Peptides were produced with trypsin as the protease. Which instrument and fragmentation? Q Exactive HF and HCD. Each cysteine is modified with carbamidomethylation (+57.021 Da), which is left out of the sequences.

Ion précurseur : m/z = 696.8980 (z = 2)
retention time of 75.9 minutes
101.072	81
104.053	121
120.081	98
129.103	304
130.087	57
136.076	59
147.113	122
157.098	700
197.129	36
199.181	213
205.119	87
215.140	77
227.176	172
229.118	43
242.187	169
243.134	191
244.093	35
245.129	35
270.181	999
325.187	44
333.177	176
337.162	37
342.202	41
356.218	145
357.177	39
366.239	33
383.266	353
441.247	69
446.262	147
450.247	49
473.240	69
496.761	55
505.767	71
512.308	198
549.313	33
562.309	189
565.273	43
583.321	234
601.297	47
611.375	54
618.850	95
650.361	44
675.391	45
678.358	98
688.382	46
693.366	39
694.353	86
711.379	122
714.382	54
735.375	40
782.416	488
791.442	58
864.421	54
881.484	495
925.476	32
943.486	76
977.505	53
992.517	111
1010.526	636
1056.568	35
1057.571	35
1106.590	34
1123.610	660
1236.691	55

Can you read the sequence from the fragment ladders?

The precursor has m/z 696.8980 and charge 2+, which gives a neutral mass of 1391.781 Da.

We read the y series from the C-terminus, starting from water plus a proton (19.018):
y1 147.113: +128.095 = K
y(n) 333.177: +186.064 = a mass that would fit W, or A + D, or E + G
y(n) 446.262: +113.085 = L/I
y(n) 583.321: +137.059 = H
y(n) 711.379: +128.058 = Q
y(n) 782.416: +71.037 = A
y(n) 881.484: +99.068 = V
y(n) 1010.526: +129.042 = E
y(n) 1123.610: +113.084 = L/I
y(n) 1236.691: +113.081 = L/I
How far from the last y ion to MH+? 156.10 = a mass that would fit R, or G + V

b series from the N-terminal end, starting value H+ (1.007):
b(n) 157.098: +156.091 = a mass that would fit R, or G + V
b(n) 270.181: +113.083 = L/I
b(n) 383.266: +113.085 = L/I
b(n) 512.308: +129.042 = E
b(n) 611.375: +99.067 = V

Putting the steps together: <156.091>LLEVAQHL<186.064>K. This is not a full sequence. Each L may be isoleucine.

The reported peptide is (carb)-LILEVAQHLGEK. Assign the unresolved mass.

The gap of 156.091 is (carb)-L, calculated 156.090.
The gap of 186.064 is GE, calculated 186.064.
Peptide mass: 1391.777 Da (calculated).

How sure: fairly confident
Peak identities: {"101.07": "Imm-Q", "129.10": "a1", "130.09": "y1-NH3", "147.11": "y1", "157.10": "b1", "199.18": "int(IL-CO)", "215.14": "int(LE-CO)", "227.18": "int(IL)", "229.12": "int(EV)", "242.19": "a2", "243.13": "int(LE)", "270.18": "b2", "333.18": "y3", "337.16": "int(AQH)", "342.20": "int(LEV)", "356.22": "int(ILE)", "383.27": "b3", "441.25": "y8^2+", "446.26": "y4", "450.25": "int(AQHL)", "496.76": "y9-H2O^2+", "505.77": "y9^2+", "512.31": "b4", "562.31": "y10^2+", "583.32": "y5", "611.38": "b5", "618.85": "y11^2+", "688.38": "precursor-NH3^2+", "693.37": "y6-H2O", "694.35": "y6-NH3", "711.38": "y6", "782.42": "y7", "881.48": "y8", "992.52": "y9-H2O", "1010.53": "y9", "1106.59": "y10-NH3", "1123.61": "y10", "1236.69": "y11"}